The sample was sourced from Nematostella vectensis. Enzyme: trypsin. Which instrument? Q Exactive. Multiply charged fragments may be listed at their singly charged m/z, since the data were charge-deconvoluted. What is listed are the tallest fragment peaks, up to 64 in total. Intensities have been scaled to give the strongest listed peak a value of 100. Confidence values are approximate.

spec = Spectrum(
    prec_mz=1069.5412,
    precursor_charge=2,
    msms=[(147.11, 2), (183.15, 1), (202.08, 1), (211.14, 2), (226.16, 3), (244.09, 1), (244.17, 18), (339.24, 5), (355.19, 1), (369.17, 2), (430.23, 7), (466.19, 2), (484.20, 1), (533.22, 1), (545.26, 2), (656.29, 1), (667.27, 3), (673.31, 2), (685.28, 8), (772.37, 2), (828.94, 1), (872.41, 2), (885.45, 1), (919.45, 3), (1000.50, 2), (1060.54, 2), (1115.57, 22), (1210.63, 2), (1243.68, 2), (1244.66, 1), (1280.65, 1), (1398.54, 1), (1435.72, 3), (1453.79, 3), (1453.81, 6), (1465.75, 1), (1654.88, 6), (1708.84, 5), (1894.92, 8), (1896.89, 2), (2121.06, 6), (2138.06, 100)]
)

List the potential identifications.
1. [Gln->pyro-Glu]-QVGTDNSPLKPVFVQDGEPK, probability 99%

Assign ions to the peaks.
147.11 = y1 | 183.15 = internal-PL-CO | 202.08 = internal-NS | 211.14 = internal-PL | 226.16 = y2-H2O | 244.09 = internal-QD | 244.17 = y2 | 339.24 = internal-PLK | 355.19 = y3-H2O | 369.17 = b4 | 430.23 = y4 | 466.19 = b5-H2O | 484.20 = b5 | 545.26 = y5 | 656.29 = y6-NH3 | 667.27 = b7-H2O | 673.31 = y6 | 685.28 = b7 | 772.37 = y7 | 885.45 = y16 2+ | 919.45 = y8 | 1000.50 = y9-H2O | 1060.54 = precursor-H2O 2+ | 1115.57 = y10 | 1243.68 = y11 | 1453.81 = y13 | 1465.75 = b14 | 1654.88 = y15 | 1708.84 = b16 | 1894.92 = b18 | 2138.06 = precursor

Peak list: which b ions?
b4, b5, b7, b14, b16 and b18.

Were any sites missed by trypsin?
No site was missed.

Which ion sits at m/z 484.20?
m/z 484.20 = b5; the first 5 residues (QVGTD), charge 1+.

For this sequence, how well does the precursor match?
The mass error is -0.6 ppm, as the calculated m/z is 1069.5419.